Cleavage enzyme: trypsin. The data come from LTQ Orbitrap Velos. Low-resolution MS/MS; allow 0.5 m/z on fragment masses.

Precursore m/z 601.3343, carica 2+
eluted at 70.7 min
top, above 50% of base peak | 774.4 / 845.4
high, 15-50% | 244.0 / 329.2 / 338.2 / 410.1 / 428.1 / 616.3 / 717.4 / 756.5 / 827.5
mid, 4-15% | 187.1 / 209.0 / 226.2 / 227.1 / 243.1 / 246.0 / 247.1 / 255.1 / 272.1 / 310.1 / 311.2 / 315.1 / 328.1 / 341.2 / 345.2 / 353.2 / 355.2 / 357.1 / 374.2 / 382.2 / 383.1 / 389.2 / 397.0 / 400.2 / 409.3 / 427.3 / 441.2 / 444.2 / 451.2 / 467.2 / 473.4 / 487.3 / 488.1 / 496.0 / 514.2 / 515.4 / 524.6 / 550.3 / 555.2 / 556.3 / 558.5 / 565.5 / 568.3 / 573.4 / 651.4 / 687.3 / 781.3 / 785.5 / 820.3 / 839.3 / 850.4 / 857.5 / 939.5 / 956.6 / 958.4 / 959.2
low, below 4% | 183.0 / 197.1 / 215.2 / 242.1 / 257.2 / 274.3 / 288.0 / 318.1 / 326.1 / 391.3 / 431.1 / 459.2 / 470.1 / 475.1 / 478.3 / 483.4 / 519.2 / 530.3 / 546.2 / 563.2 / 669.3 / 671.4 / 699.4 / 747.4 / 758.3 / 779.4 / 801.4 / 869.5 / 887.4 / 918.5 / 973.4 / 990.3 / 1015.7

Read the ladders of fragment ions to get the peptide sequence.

Precursor at m/z 601.3343 and 2+, hence neutral mass 1200.654 Da.

y ladder as read from the C-terminus, with water plus a proton (19.018) as the base:
y2 246.0: +227.0 = perhaps A + R, or K/Q + V, or L/I + N (order unknown)
y3 345.2: +99.2 = V
y4 444.2: +99.0 = V
y5 515.4: +71.2 = A
y6 616.3: +100.9 = T
y7 717.4: +101.1 = T
y8 774.4: +57.0 = G
y9 845.4: +71.0 = A
y10 958.4: +113.0 = L/I
Last y -> MH+ (whole peptide): 243.3 = perhaps D + K/Q, or E + N, or G + W, or R + S (order unknown)

Starting from a proton (1.007), the b series reads from the N-terminus:
b? 187.1: +186.1 = perhaps W, or A + D, or E + G, or S + V (order unknown)
b? 244.0: +56.9 = G
b? 357.1: +113.1 = L/I
b? 428.1: +71.0 = A
b? 687.3: +259.2 = perhaps C(+57.02) + V, or K/Q + M (order unknown)
b? 758.3: +71.0 = A
b? 956.6: +198.3 = perhaps P + T, or V + V (order unknown)
Remaining mass between the last b ion and MH+ - H2O: 227.1 = perhaps A + R, or K/Q + V, or L/I + N (order unknown)

Putting the steps together: (186.1 Da)GLAGTTAVV(227.0 Da). This is not a full sequence. L is written for L/I.

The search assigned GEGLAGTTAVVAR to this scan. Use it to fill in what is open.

186.1: GE, 186.064 by calculation
227.0: AR, 227.138 by calculation
Calculated mass 1200.646 Da; observed 1200.654 Da.

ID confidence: almost certain, 99%
Fragment matches:
- 187.1: b_2
- 244.0: b_3
- 246.0: y_2
- 328.1: y_3-NH3
- 329.2: a_4
- 345.2: y_3
- 357.1: b_4
- 400.2: a_5
- 410.1: b_5-H2O
- 428.1: b_5
- 444.2: y_4
- 467.2: b_6-H2O
- 515.4: y_5
- 616.3: y_6
- 669.3: b_8-H2O
- 687.3: b_8
- 699.4: y_7-H2O
- 717.4: y_7
- 756.5: y_8-H2O
- 758.3: b_9
- 774.4: y_8
- 827.5: y_9-H2O
- 839.3: b_10-H2O
- 845.4: y_9
- 956.6: b_11
- 958.4: y_10
- 959.2: y_10 M+1